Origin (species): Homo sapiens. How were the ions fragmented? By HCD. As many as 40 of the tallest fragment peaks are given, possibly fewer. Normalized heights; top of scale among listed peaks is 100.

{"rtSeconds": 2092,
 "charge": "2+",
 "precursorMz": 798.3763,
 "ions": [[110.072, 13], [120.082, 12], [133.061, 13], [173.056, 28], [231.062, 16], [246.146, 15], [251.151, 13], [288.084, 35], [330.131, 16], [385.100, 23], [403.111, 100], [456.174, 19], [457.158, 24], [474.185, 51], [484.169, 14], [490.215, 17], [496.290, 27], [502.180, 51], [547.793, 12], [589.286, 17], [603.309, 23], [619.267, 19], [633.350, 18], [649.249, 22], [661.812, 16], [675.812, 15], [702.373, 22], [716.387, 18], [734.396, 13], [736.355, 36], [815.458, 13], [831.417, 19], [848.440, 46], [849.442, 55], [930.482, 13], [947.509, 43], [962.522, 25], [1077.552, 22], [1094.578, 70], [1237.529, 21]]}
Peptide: GDDDVFVNTHHILN
Certainty: 99%
Monoisotopic mass: 1594.7376 Da
Precursor mass error: +0.3 ppm
Bonds covered: 12 of 13
Neutral mass: 1594.738 Da
Peak assignments: 403.111 b4, 1094.578 y9, 474.185 a5, 502.180 b5, 848.440 y7, 947.509 y8, 288.084 b3, 173.056 b2, 496.290 y4, 385.100 b4-H2O, 649.249 b6, 1077.552 y9-NH3, 1237.529 b11, 619.267 b11 2+, 831.417 y7-NH3, 716.387 y6-H2O, 633.350 y5, 490.215 int(NTHH), 330.131 int(DDV), 231.062 int(DD), 246.146 y2, 675.812 b12 2+, 484.169 b5-H2O, 930.482 y8-NH3, 734.396 y6, 133.061 y1, 110.072 imm. H, 251.151 int(HI), 547.793 y9 2+, 120.082 imm. F